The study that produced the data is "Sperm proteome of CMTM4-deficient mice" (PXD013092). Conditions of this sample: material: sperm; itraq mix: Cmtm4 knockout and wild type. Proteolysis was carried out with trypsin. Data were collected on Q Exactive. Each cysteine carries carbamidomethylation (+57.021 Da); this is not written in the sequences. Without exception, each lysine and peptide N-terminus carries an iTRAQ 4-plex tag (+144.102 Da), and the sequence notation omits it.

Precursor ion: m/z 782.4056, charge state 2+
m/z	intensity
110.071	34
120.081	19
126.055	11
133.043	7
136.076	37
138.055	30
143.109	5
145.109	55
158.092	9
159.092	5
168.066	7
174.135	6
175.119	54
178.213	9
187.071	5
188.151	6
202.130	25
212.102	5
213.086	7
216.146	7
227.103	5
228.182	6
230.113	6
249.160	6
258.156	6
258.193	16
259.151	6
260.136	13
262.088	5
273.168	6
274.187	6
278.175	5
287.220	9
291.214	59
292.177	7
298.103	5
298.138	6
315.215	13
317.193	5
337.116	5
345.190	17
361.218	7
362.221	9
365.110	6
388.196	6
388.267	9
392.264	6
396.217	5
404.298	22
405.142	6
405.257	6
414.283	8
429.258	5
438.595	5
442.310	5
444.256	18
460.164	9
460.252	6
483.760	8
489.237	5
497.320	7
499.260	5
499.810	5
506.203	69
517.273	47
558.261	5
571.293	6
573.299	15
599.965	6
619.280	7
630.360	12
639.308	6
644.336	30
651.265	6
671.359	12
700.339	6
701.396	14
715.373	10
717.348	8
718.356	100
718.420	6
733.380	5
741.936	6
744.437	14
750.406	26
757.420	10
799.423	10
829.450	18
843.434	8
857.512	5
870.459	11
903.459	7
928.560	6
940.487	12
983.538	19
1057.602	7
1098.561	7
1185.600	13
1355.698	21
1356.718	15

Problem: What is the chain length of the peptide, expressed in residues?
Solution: Peptide length = 12 residues.

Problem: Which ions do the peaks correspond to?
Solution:
- cleaved tag, 145.109
- y1, 175.119
- b4, 517.273
- immonium Y, 136.076
- immonium H, 110.071
- precursor-CH4SO²⁺, 750.406
- b1, 202.130
- y8-CH4SO, 983.538
- b7, 829.450
- b6, 701.396
- b2, 315.215
- y10-CH4SO, 1185.600
- y5-CH4SO, 671.359
- b5, 630.360
- y7-CH4SO, 870.459
- y6-CH4SO, 799.423
- a2, 287.220
- y1-NH3, 158.092
- b8²⁺, 483.760
- a1, 174.135
- y2-CH4SO, 258.156
- b4-H2O, 499.260

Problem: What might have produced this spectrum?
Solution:
- GISDLAQHYLM(ox)R - very strong

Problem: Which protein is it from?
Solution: T-complex protein 1 subunit gamma (Cct3, P80318), residues 295 to 306.

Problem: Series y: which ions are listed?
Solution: y1.

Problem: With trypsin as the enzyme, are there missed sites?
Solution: No missed sites.